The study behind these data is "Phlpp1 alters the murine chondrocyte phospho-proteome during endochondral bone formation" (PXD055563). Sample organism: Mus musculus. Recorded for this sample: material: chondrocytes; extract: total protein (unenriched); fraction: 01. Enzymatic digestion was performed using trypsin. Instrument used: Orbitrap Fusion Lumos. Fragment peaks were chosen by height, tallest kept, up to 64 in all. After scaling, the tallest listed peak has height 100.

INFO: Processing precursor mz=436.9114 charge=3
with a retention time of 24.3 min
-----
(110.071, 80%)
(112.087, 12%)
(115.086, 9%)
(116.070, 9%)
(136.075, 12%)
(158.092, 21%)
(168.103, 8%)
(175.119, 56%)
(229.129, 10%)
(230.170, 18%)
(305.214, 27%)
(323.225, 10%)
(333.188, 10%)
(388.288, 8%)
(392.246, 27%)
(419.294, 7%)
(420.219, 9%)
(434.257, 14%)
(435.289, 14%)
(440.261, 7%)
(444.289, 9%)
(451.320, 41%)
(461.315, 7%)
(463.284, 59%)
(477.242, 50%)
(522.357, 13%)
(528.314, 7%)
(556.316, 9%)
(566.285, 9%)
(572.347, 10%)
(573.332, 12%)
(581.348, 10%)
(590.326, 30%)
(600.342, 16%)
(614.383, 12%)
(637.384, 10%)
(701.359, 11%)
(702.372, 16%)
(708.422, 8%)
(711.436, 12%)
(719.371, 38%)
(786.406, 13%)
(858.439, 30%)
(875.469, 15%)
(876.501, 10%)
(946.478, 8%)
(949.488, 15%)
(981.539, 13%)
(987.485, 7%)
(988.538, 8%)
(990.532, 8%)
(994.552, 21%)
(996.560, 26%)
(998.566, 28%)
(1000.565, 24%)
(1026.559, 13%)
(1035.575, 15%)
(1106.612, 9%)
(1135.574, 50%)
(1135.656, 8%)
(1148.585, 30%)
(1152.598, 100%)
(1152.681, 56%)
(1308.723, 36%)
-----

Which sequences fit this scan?
1) [+304.2071]-ERELGSSAR (0.99)

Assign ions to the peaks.
- 175.119: y(1)
- 477.242: y(5)
- 719.371: y(7)
- 1308.723: p
- 858.439: y(8)-17
- 590.326: y(6)
- 305.214: whole tag
- 158.092: y(1)-17
- 702.372: b(3)-17
- 875.469: y(8)
- 434.257: b(1)
- 573.332: b(2)-17
- 112.087: imm(R-17)
- 701.359: y(7)-18
- 333.188: y(3)
- 229.129: y(2)-17
- 572.347: b(2)-18
- 420.219: y(4)

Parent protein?
DDB1- and CUL4-associated factor 8 (Dcaf8, Q8N7N5), residues 154 to 162.